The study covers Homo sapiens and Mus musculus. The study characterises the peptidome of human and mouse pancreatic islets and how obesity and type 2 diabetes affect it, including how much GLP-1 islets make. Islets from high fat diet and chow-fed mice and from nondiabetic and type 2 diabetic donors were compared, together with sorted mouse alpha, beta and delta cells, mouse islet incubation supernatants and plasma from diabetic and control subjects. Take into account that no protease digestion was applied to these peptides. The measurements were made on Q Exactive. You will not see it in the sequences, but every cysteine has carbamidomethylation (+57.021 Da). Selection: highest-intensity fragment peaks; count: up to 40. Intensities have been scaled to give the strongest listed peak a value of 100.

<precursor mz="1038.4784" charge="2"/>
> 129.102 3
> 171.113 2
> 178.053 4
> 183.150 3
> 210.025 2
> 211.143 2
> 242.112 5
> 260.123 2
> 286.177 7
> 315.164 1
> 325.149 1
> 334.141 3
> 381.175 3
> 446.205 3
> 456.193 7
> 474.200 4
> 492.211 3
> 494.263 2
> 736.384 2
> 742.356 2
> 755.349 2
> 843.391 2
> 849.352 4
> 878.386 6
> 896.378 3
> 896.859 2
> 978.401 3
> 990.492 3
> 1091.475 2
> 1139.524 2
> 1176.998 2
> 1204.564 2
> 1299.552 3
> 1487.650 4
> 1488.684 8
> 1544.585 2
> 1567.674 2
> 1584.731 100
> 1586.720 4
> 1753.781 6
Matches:
1) GTTMTPPADLIEKCDCPLG	0.99
Modified residues: only the fixed ones
Error: +2.4 ppm
Share of listed intensity explained: 68%
Backbone bonds with an ion: 9 of 18
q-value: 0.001
Observed mass: 2074.942 Da
Fragment ions:
m/z 1584.731: y14
m/z 286.177: y3
m/z 242.112: b3-18
m/z 849.352: y7
m/z 474.200: b5-18
m/z 492.211: b5
m/z 381.175: internal PPAD
m/z 978.401: y8
m/z 183.150: internal PL-28
m/z 334.141: internal TTM
m/z 446.205: y4
m/z 843.391: y15^2
m/z 1091.475: y9
m/z 211.143: internal PL
m/z 171.113: y2-18
m/z 1204.564: y10
m/z 260.123: b3
m/z 494.263: internal PPADL